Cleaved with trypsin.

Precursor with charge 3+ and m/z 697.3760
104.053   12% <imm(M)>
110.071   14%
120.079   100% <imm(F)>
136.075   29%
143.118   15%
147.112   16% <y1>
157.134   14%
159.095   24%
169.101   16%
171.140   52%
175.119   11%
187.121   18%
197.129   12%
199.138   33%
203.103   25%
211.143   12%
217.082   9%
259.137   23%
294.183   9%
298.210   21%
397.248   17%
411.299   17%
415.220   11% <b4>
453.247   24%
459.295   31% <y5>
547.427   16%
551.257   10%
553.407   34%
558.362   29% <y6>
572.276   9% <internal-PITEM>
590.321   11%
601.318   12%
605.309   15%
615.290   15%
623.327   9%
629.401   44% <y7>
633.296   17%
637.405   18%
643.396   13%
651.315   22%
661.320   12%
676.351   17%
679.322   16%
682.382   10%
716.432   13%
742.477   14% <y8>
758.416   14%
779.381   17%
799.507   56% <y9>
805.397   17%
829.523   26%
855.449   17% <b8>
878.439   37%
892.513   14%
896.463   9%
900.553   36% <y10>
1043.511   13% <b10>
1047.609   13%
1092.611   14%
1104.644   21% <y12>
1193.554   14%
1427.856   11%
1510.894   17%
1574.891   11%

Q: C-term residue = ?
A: K = lysine.

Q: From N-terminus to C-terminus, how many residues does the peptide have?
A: 21 residues long.

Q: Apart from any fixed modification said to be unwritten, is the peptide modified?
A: No, nothing to report.

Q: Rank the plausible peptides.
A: VVDTPITEMGFTGLAVGAALK
Match probability: 99%
Alternative assignments: none

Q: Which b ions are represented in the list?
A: b4, b8 and b10.

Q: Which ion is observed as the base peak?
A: m/z 120.079 is labelled imm(F), which refers to the immonium ion of phenylalanine.